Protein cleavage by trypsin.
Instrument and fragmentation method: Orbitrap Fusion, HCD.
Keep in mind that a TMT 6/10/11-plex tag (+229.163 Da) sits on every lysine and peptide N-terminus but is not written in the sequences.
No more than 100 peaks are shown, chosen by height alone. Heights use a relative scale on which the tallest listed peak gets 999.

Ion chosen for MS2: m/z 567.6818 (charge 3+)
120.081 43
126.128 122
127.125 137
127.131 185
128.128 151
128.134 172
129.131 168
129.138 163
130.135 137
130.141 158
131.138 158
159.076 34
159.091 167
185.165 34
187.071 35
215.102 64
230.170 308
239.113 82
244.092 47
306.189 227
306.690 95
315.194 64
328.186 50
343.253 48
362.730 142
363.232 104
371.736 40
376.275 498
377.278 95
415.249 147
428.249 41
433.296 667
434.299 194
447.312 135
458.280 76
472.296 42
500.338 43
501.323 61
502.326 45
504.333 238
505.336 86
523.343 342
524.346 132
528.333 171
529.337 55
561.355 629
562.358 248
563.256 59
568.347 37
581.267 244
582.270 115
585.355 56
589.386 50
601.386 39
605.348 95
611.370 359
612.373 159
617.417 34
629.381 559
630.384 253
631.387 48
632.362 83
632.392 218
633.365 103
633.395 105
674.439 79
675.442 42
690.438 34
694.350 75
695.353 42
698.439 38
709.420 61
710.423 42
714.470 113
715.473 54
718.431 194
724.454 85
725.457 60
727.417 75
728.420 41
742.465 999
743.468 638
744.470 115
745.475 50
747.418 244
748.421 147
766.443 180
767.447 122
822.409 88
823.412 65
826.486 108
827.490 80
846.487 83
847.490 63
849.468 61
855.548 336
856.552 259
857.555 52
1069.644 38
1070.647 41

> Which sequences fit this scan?
GQLTLIVDAGAGK [very strong, 99%]

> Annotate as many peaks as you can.
126.128,reporter ion
127.125,reporter ion
127.131,reporter ion
128.128,reporter ion
128.134,reporter ion
129.131,reporter ion
129.138,reporter ion
130.135,reporter ion
130.141,reporter ion
131.138,reporter ion
159.076,internal-DA-CO
187.071,internal-DA
215.102,internal-VD
230.170,tag ion
244.092,internal-DAG
328.186,internal-IVD
376.275,y_1+
377.278,y_1+ isotope
415.249,b_2+
433.296,y_2+
434.299,y_2+ isotope
500.338,a_3+
504.333,y_3+
505.336,y_3+ isotope
528.333,b_3+
529.337,b_3+ isotope
561.355,y_4+
562.358,y_4+ isotope
601.386,a_4+
611.370,b_4-H2O+
612.373,b_4-H2O+ isotope
629.381,b_4+
630.384,b_4+ isotope
631.387,b_4+ 2nd isotope
632.392,y_5+
633.395,y_5+ isotope
714.470,a_5+
715.473,a_5+ isotope
724.454,b_5-H2O+
725.457,b_5-H2O+ isotope
742.465,b_5+
743.468,b_5+ isotope
744.470,b_5+ 2nd isotope
745.475,b_5+ 3rd isotope
747.418,y_6+
748.421,y_6+ isotope
846.487,y_7+
847.490,y_7+ isotope
855.548,b_6+
856.552,b_6+ isotope
857.555,b_6+ 2nd isotope
1069.644,b_8+
1070.647,b_8+ isotope